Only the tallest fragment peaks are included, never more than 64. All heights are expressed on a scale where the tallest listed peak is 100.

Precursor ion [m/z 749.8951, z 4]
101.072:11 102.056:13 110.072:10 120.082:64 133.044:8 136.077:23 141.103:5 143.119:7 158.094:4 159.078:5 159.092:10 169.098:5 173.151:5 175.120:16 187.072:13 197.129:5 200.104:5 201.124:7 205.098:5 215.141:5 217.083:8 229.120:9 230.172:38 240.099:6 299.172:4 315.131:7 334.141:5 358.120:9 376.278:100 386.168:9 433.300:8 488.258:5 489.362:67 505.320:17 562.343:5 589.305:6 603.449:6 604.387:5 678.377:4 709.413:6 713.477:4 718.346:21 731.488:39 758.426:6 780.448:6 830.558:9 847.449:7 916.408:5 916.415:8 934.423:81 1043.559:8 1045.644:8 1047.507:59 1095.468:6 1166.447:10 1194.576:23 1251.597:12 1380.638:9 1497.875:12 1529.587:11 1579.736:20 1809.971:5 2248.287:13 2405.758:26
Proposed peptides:
* (tmt)-EETETDLFGEQAVLC(cam)GGTVELIK(tmt)	secure, 99%
Mass error: +1.6 ppm; Bonds covered: 14 of 22; Protein: Ketol-acid reductoisomerase (NADP(+)) (ilvC, Q0KCU2); Precursor neutral mass: 2995.551 Da; Order not fixed by the main ion series: E1-E2, T5-D6, Q11-A12, V13-C15, G16-T18, E20-L21
Marked peaks:
ion	m/z
imm(Q)	101.072
imm(E)	102.056
imm(F)	120.082
imm(C(cam))	133.044
GT internal	159.078
GE internal	187.072
QA internal	200.104
TV internal	201.124
FG internal	205.098
TD internal	217.083
DL internal	229.120
cleaved tag	230.172
QAV internal	299.172
GEQ internal	315.131
FGE internal	334.141
y1	376.278
GEQA internal	386.168
b2	488.258
y2	489.362
b3	589.305
y11++	709.413
y4-H2O	713.477
b4	718.346
y4	731.488
y5	830.558
b6-H2O	916.408
b6	934.423
y8	1045.644
b7	1047.507
b8	1194.576
b9	1251.597
b10	1380.638
b12	1579.736

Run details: organism=Cupriavidus necator H16. Sample conditions: strain: H16; material: cells. The digesting enzyme was trypsin. The measurements were made on Q Exactive. Fragment peaks have been charge-reduced to 1+ wherever their charge could be determined.